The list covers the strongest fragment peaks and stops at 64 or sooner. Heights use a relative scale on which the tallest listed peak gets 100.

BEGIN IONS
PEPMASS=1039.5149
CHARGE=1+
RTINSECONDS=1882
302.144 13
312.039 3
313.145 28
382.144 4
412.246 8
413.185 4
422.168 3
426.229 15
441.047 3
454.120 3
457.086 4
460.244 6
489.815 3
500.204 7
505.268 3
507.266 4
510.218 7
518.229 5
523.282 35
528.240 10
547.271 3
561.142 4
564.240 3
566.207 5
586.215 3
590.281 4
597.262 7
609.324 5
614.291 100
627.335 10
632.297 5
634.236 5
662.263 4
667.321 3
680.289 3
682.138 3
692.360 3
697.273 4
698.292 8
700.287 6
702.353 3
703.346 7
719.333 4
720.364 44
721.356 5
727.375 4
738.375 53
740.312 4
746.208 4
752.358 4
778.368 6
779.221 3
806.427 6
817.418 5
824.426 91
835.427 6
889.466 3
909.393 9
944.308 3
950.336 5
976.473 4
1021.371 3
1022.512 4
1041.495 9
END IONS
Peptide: SQPLPSQPW
Confidence in the match: 99%
Lower-ranked matches: none in contention
Mods: none | Monoisotopic mass: 1038.5134 Da | Precursor error: -5.6 ppm | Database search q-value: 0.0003 | Protein: Myc-associated zinc finger protein (MAZ, P56270) | Protein positions: 469-477 | Species: Homo sapiens | Observed mass: 1038.508 Da | Order not shown by the fragments: S1-Q2, S6-Q7
Explained peaks: 302.144 -> y2, 614.291 -> y5, 727.375 -> y6, 824.426 -> y7, 313.145 -> b3, 426.229 -> b4, 523.282 -> b5, 738.375 -> b7, 835.427 -> b8, 597.262 -> y5-NH3, 505.268 -> b5-H2O, 720.364 -> b7-H2O, 721.356 -> b7-NH3, 817.418 -> b8-H2O

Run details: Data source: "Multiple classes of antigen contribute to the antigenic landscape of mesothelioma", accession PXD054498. Biological source: Homo sapiens. Sample details: material: pleural effusion cells; clinical group: epithelioid malignant pleural mesothelioma; extract: HLA class I peptides (W6/32 immunoprecipitation). No protease was used to prepare these peptides. Instrument: Bruker Daltonics timsTOF series.